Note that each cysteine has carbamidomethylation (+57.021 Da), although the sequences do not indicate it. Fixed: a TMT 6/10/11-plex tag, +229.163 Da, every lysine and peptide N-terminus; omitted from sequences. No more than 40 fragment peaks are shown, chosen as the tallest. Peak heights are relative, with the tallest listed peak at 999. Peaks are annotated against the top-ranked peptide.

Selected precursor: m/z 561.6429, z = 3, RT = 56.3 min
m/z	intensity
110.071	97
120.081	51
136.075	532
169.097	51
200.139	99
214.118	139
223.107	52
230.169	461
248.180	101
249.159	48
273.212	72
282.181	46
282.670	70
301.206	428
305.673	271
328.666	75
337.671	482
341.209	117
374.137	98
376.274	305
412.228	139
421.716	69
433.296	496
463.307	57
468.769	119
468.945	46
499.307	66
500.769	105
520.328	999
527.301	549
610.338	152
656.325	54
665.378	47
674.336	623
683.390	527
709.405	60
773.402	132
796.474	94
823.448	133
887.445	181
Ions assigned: 376.274 is y1, 433.296 is y2, 520.328 is y3, 683.390 is y4, 796.474 is y5, 301.206 is b1, 527.301 is b3, 674.336 is b4, 773.402 is b5, 887.445 is b6, 665.378 is y4-H2O, 610.338 is b4-CH4SO, 656.325 is b4-H2O, 709.405 is b5-CH4SO, 823.448 is b6-CH4SO, 273.212 is a1, 499.307 is a3, 214.118 is int. VN, 374.137 is int. PEM(+15.99), 136.075 is imm(Y), 230.169 is tag ion
Rank 1: APEM(+15.99)VNLYSGK
Probability: 99%
Modified residues: oxidation on M4 | Formula: C69[13C]8H125N15[15N]2O22S | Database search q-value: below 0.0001 | Measured neutral mass: 1681.907 Da

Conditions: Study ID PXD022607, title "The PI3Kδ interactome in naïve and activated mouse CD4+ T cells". Species sampled: Mus musculus. Recorded for this sample: material: CD4+ T cell blasts; extract: streptavidin affinity purification; mixed: p110δ-AviTag vs control pull-down, unstimulated vs TCR-stimulated. Enzymatic digestion was performed using trypsin. Instrument: Q Exactive Plus, HCD.